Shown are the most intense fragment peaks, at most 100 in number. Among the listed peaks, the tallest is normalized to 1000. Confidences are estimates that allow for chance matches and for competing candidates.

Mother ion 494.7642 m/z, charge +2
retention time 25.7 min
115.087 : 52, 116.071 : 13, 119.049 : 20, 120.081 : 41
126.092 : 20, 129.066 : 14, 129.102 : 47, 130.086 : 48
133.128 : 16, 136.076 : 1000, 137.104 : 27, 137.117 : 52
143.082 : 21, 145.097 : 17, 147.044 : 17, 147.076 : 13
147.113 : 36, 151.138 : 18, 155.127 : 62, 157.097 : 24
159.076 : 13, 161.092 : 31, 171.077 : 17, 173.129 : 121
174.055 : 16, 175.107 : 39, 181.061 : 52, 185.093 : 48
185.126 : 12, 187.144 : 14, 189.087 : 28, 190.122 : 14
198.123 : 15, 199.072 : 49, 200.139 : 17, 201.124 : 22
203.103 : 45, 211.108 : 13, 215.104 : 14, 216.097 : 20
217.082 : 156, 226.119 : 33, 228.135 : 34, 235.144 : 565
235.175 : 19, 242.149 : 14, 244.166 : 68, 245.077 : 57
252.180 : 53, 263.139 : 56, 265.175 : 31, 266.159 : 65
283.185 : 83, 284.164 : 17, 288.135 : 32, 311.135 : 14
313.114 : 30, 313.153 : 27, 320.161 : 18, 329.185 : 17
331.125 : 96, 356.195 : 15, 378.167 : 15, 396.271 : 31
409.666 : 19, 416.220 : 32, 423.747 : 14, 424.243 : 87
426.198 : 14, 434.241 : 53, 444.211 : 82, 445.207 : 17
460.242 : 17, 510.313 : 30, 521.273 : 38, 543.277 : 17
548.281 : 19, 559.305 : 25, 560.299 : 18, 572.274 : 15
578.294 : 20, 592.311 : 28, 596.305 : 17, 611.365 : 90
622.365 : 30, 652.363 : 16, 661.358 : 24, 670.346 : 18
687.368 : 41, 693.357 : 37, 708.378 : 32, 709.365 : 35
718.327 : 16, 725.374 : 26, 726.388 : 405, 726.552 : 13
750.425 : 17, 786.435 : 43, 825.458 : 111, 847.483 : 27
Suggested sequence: YVDTNLQK(+8)
Confidence: 0.99
Other candidates: none found
Chemical formula: C37[13C]6H69N9[15N]2O15; Intensity explained: 62%; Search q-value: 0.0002; From protein: Mortality factor 4-like protein 1 (MORF4L1, Q9UBU8); Observed mass: 987.514 Da
Marked peaks: 136.076 (immonium Y) | 137.117 (y1-H2O+) | 155.127 (y1+) | 189.087 (internal-DT-CO) | 199.072 (internal-DT-H2O) | 200.139 (internal-NL-CO) | 215.104 (internal-VD) | 216.097 (internal-TN) | 217.082 (internal-DT) | 228.135 (internal-NL) | 235.144 (a2+) | 242.149 (internal-LQ) | 263.139 (b2+) | 265.175 (y2-H2O+) | 266.159 (y2-NH3+) | 283.185 (y2+) | 313.114 (internal-DTN-H2O) | 329.185 (internal-TNL) | 331.125 (internal-DTN) | 356.195 (internal-NLQ) | 378.167 (b3+) | 396.271 (y3+) | 444.211 (internal-DTNL) | 510.313 (y4+) | 611.365 (y5+) | 708.378 (y6-H2O+) | 709.365 (y6-NH3+) | 726.388 (y6+) | 825.458 (y7+)

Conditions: Sampled organism(s): Homo sapiens. Sample details: strain: HAP1; material: cells; dose: 5 µM; time: 4 hours; extract: diGly (ubiquitin remnant) peptide enrichment. Cleaved with trypsin. Precursors were fragmented using HCD; instrument: Q Exactive Plus.